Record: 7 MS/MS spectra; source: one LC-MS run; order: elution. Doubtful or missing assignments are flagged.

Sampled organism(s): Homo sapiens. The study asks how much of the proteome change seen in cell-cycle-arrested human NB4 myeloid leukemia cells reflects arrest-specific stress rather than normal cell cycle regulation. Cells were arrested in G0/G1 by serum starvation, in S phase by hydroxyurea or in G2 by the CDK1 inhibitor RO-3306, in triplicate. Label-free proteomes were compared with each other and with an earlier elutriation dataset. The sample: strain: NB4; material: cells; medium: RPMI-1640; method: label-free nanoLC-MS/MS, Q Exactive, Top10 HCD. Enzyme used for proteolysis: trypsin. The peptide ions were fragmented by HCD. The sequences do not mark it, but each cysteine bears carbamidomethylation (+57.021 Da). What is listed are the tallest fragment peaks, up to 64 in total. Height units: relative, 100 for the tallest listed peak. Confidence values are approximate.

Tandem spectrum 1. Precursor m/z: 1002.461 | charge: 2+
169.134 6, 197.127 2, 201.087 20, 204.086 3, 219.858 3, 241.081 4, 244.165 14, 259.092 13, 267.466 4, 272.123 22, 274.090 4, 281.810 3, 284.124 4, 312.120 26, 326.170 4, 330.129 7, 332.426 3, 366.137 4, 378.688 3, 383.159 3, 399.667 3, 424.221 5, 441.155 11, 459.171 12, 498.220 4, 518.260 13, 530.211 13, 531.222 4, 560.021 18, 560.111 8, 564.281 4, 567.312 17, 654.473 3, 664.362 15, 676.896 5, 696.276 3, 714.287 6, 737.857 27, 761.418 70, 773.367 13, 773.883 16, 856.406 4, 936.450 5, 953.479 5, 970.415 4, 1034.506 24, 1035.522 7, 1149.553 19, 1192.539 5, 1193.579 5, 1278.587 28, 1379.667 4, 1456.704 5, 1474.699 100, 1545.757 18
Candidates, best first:
#1 EEAEAPVEDGSQ[Deamidated]PPPPEPK, 0.99
Formula: C86H130N20O35; Matched intensity: 78%
Ion assignments: 169.134 PV-CO internal, 197.127 PV internal, 201.087 EA internal, 241.081 b2-H2O, 244.165 y2, 259.092 b2, 272.123 AEA internal, 312.120 b3-H2O, 326.170 PVE internal, 330.129 b3, 441.155 b4-H2O, 459.171 b4, 498.220 PVEDG internal, 518.260 PPPPE internal, 530.211 b5, 567.312 y5, 664.362 y6, 737.857 y14^2, 761.418 y7, 773.367 y15^2, 970.415 b9, 1034.506 y10, 1149.553 y11, 1278.587 y12, 1456.704 y14-H2O, 1474.699 y14, 1545.757 y15

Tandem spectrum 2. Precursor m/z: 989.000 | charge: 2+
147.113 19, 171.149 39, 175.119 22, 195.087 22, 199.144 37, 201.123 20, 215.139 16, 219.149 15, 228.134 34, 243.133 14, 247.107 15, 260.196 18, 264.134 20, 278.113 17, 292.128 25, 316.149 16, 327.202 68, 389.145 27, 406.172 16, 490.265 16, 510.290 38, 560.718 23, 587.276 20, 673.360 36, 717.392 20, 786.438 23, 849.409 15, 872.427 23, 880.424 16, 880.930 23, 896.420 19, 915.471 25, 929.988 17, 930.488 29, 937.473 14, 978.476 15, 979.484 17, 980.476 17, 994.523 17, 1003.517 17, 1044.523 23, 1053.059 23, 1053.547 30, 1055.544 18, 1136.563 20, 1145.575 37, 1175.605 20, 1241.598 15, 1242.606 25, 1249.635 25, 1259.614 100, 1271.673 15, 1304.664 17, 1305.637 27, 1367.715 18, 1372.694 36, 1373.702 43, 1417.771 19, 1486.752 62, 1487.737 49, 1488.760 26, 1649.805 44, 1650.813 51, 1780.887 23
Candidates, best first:
#1 VVQYNINTEELYSYLK isolated at M+1, 0.90
Formula: C91H138N20O29; Matched intensity: 57%
Ion assignments: 147.113 y1, 171.149 a2, 199.144 b2, 215.139 EL-CO internal, 228.134 VQ internal, 243.133 EL internal, 260.196 y2, 264.134 QY-CO internal, 278.113 YN internal, 292.128 QY internal, 327.202 b3, 406.172 QYN internal, 490.265 b4, 510.290 y4, 587.276 b5-NH3, 673.360 y5, 717.392 b6, 786.438 y6, 880.424 y14-H2O^2, 880.930 y14-H2O^2 13C, 1044.523 y8, 1145.575 y9, 1241.598 y10-H2O, 1242.606 y10-H2O 13C, 1259.614 y10, 1372.694 y11, 1373.702 y11 13C, 1486.752 y12, 1649.805 y13, 1650.813 y13 13C

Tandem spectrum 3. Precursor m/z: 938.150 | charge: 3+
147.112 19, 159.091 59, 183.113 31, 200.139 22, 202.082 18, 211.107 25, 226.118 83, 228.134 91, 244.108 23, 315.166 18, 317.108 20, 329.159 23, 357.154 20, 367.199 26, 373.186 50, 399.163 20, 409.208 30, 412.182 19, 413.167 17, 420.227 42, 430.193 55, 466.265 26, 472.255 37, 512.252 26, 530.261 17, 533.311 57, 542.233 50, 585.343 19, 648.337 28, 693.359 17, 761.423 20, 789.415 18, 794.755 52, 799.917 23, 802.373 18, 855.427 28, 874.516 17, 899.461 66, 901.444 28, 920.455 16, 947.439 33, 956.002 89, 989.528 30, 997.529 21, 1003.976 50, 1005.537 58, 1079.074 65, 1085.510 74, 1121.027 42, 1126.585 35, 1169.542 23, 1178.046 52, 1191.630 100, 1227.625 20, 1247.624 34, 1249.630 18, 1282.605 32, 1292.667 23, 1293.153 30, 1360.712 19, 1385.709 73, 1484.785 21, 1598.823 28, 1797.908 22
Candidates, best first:
#1 LNSDPQFVLAQNVGTTHDLLDICLK isolated at M+1, 0.90
Formula: C123H199N33O40S; Matched intensity: 62%
Ion assignments: 147.112 y1, 200.139 a2, 202.082 NS internal, 211.107 b2-NH3, 226.118 PQ internal, 228.134 b2, 315.166 b3, 317.108 NSD internal, 373.186 PQF internal, 412.182 b4-H2O, 413.167 b4-NH3, 420.227 y3, 430.193 b4, 472.255 PQFV internal, 533.311 y4, 585.343 PQFVL internal, 648.337 y5, 693.359 y12^2, 761.423 y6, 799.917 y14^2, 802.373 b7, 855.427 y15-NH3^2, 874.516 y7, 899.461 y16^2, 901.444 b8, 956.002 y17^2, 989.528 y8, 1005.537 y18^2, 1079.074 y19^2, 1126.585 y9, 1191.630 y21^2, 1227.625 y10, 1292.667 y23^2, 1385.709 y12, 1484.785 y13, 1598.823 y14, 1797.908 y16

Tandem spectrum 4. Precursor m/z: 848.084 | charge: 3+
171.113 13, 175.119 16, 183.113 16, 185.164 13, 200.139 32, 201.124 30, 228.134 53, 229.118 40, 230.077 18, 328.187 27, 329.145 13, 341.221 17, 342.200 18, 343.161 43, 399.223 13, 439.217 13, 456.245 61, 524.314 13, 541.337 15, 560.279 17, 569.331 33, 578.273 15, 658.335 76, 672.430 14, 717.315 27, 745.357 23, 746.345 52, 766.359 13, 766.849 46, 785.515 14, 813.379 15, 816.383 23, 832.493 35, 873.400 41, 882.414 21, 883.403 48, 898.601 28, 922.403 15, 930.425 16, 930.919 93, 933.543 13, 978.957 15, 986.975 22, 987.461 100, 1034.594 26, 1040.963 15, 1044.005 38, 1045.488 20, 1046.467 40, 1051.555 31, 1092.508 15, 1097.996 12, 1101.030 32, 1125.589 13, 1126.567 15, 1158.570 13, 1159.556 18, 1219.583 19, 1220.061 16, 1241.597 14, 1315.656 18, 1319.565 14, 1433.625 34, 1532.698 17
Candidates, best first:
#1 LDINLLDNVVNCLYHGEGAQQ[Deamidated]R, 0.60
#2 LDINLLDNVVNCLYHGEGAQ[Deamidated]QR, 0.40
The peaks do not settle the modification site.
Ion assignments for the leading candidate: 175.119 y1, 200.139 IN-CO internal, 201.124 a2, 228.134 IN internal, 229.118 b2, 230.077 DN internal, 329.145 DNV internal, 341.221 INL internal, 342.200 b3, 343.161 DIN internal, 439.217 b4-NH3, 456.245 b4, 541.337 a5, 560.279 y5, 569.331 b5, 717.315 y12^2, 746.345 y7, 766.849 y13^2, 816.383 y14^2, 873.400 y15^2, 883.403 y8, 922.403 y16-NH3^2, 930.919 y16^2, 978.957 y17-NH3^2, 987.461 y17^2, 1044.005 y18^2, 1046.467 y9, 1092.508 y19-NH3^2, 1101.030 y19^2, 1159.556 y10, 1433.625 y12, 1532.698 y13

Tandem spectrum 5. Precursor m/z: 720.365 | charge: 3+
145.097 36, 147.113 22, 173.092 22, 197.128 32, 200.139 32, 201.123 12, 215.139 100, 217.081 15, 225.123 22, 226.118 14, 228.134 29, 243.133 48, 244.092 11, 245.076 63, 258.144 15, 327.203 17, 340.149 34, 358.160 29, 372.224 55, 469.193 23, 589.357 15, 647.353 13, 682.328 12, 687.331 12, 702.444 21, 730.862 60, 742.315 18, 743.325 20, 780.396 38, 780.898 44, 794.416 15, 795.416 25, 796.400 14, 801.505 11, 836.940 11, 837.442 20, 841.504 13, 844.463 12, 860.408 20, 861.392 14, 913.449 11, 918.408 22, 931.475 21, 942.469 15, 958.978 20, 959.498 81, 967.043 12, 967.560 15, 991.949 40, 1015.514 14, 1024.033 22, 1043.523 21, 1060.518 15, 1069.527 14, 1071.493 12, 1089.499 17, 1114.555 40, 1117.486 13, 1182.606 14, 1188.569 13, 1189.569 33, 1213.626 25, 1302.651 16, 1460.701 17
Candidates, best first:
#1 ELN[Deamidated]ELVSAIEEHFFQPQK, 0.90
Formula: C98H147N23O32; Matched intensity: 51%
Ion assignments: 147.113 y1, 215.139 a2, 217.081 N[Deamidated]E-CO internal, 225.123 b2-H2O, 226.118 QP internal, 243.133 b2, 245.076 N[Deamidated]E internal, 258.144 y2-NH3, 340.149 b3-H2O, 358.160 b3, 372.224 y3, 469.193 b4-H2O, 647.353 y5, 682.328 b6-NH3, 730.862 y12^2, 780.396 y13^2, 780.898 y13^2 13C, 794.416 y6, 836.940 y14^2, 837.442 y14^2 13C, 931.475 y7, 958.978 y16^2, 1015.514 y17^2, 1060.518 y8, 1189.569 y9, 1302.651 y10, 1460.701 y12

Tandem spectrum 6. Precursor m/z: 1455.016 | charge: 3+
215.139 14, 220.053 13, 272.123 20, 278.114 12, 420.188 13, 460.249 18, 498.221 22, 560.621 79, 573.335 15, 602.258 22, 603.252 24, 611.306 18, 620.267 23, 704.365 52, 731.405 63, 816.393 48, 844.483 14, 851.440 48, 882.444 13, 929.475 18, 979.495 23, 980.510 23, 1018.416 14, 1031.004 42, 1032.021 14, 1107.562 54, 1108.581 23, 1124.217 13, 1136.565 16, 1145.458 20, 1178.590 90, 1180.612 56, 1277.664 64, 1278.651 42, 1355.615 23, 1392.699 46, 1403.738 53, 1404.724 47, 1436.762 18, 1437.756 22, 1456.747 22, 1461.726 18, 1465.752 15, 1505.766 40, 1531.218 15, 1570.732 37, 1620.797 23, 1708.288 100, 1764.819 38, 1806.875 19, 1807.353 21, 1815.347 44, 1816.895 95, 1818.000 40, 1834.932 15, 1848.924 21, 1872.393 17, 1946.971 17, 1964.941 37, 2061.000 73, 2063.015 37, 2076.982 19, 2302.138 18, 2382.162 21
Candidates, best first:
#1 EAAYNAITLPEEFHDFDQPLPDLDDIDVAQQFSLNQSR isolated at M+1, 0.45
#2 EAAYNAITLPEEFHDFDQ[Deamidated]PLPDLDDIDVAQQFSLNQSR, 0.45
Deamidation and a 13C precursor both add about 1 Da.
Ion assignments for the leading candidate: 215.139 IT internal, 272.123 b3, 278.114 YN internal, 420.188 AAYN internal, 602.258 b6-H2O, 603.252 b6-NH3, 620.267 b6, 704.365 y6, 816.393 b8-H2O, 851.440 y7, 929.475 b9-H2O, 979.495 y8, 1031.004 y18^2, 1107.562 y9, 1178.590 y10, 1277.664 y11, 1392.699 y12, 1505.766 y13, 1620.797 y14, 1708.288 y29^2, 1764.819 y30^2, 1806.875 y31-NH3^2, 1815.347 y31^2, 1848.924 y16, 2061.000 y18, 2382.162 y21-NH3

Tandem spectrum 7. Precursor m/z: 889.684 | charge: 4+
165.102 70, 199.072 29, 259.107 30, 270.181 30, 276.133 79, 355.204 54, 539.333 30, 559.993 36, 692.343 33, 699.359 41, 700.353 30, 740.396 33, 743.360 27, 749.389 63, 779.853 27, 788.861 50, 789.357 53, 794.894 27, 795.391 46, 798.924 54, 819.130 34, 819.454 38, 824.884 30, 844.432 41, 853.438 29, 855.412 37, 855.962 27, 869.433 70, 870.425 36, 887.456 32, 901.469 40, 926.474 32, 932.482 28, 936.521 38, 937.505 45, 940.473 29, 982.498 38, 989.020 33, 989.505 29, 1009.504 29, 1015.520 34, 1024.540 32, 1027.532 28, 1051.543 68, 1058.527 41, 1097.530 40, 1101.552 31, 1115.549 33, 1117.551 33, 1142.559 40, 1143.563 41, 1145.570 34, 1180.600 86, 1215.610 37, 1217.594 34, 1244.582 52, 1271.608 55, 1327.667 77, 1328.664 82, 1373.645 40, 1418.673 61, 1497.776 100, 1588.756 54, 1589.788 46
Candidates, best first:
#1 [Acetyl]-FQSSAVMALQEASEAYLVGLFEDTNLCAIHAK, 0.90
Formula: C157H243N39O51S2; Matched intensity: 26%
Ion assignments: 270.181 LVG internal, 355.204 y3, 539.333 y5, 699.359 y6, 794.894 y14^2, 795.391 y14^2 13C, 844.432 y15^2, 926.474 y8, 982.498 y17^2, 1009.504 y18-NH3^2, 1027.532 y9, 1117.551 y20-NH3^2, 1142.559 y10, 1143.563 y10 13C, 1217.594 y22-NH3^2, 1271.608 y11, 1418.673 y12, 1588.756 y14